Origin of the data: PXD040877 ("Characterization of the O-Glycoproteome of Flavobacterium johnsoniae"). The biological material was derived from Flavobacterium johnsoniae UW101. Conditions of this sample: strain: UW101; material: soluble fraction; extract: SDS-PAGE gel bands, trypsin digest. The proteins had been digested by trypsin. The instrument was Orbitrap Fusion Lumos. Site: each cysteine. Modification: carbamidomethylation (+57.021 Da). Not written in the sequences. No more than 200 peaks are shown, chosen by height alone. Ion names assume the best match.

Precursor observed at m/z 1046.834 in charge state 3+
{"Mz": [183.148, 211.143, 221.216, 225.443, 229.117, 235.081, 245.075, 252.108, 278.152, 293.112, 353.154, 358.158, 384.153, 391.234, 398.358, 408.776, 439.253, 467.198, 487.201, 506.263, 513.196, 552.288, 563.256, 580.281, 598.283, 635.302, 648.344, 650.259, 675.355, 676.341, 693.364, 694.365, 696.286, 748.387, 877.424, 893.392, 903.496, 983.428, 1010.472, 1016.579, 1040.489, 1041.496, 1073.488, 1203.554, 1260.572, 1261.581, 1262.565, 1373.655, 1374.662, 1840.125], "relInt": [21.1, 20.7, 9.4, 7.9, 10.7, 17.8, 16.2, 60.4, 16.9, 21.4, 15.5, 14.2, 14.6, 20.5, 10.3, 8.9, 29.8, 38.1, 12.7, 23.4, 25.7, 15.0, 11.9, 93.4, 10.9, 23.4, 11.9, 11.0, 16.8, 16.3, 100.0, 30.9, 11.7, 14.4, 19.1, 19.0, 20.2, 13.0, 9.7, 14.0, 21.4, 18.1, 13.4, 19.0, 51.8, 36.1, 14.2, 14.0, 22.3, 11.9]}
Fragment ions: 278.15 y2+ +MK, 391.23 y3+ +I, 506.26 y4+ +D, 635.30 y5+ +E, 748.39 y6+ +I, 877.42 y7+ +E, 1040.49 y8+ +Y, 1203.55 y9+ +Y, 1260.57 y10+ +G, 1373.66 y11+ +I, 252.11 b2+ +NH, 353.15 b3+ +T, 467.20 b4+ +N, 580.28 b5+ +I, 693.36 b6+ +L, 903.50 b8+ +PI, 1016.58 b9+ +L, 235.08 b2-NH3+, 563.26 b5-NH3+, 675.36 b6-H2O+, 676.34 b6-NH3+, 552.29 a5+, 183.15 LP-CO internal, 211.14 LP internal, 229.12 LD internal, 245.08 DE internal, 293.11 YE internal, 358.16 LDE internal, 384.15 GYY internal, 439.25 PILD internal, 487.20 EIED internal, 513.20 GYYE internal, 694.37 b6+ 13C, 1041.50 y8+ 13C, 1261.58 y10+ 13C, 1374.66 y11+ 13C
Interpretation: NHTNILPILDENNNYIGYYEIEDIMK
Confidence: 99%
Competing matches: none close
Mods: none | Monoisotopic mass: 3137.5016 Da | Cleavages seen: 17 of 25 | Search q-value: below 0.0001 | Protein match: CBS domain containing protein (Fjoh_1694, A5FJ94) | Protein's organism: Flavobacterium johnsoniae | Observed mass: 3137.480 Da | Order taken from the database: N1-H2, P7-I8, D10-Y15, M25-K26